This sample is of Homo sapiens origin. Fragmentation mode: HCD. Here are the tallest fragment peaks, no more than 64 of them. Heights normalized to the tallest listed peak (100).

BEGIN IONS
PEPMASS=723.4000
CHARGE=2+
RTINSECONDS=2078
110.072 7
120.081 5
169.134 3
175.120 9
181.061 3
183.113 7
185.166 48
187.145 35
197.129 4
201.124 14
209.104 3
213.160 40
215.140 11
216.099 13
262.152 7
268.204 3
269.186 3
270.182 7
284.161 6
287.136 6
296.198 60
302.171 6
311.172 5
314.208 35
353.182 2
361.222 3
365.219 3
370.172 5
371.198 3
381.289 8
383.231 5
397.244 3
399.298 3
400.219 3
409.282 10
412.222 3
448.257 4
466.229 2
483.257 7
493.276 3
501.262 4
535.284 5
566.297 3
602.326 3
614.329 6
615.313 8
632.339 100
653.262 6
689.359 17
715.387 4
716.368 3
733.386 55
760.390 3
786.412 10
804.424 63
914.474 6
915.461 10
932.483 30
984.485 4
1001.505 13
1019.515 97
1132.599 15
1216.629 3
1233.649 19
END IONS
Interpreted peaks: 632.339 y6, 1019.515 y10, 804.424 y8, 296.198 b3-H2O, 733.386 y7, 185.166 a2, 213.160 b2, 314.208 b3, 187.145 internal TI-CO, 932.483 y9, 1233.649 y12, 1132.599 y11, 201.124 internal VT, 1001.505 y10-H2O, 216.099 internal SQ, 215.140 internal TI, 786.412 y8-H2O, 915.461 y9-NH3, 409.282 b4-H2O, 175.120 y1, 615.313 y6-NH3, 183.113 internal VT-H2O, 262.152 y2, 284.161 internal TIS-H2O, 914.474 y9-H2O, 287.136 internal SQA, 302.171 internal TIS, 614.329 y6-H2O, 535.284 y5, 448.257 y4, 197.129 internal TI-H2O, 361.222 y3, 1216.629 y12-NH3, 400.219 internal ISQA
Shortlist:
  IVTISQATPSSVSR | very strong, 99%
Molecular formula: C61H108N18O22
Error: -2.1 ppm
Share of listed intensity explained: 85%
Backbone bonds with an ion: 12 of 13
Source protein: NSFL1 cofactor p47 (NSFL1C, Q9UNZ2)
Organism: Homo sapiens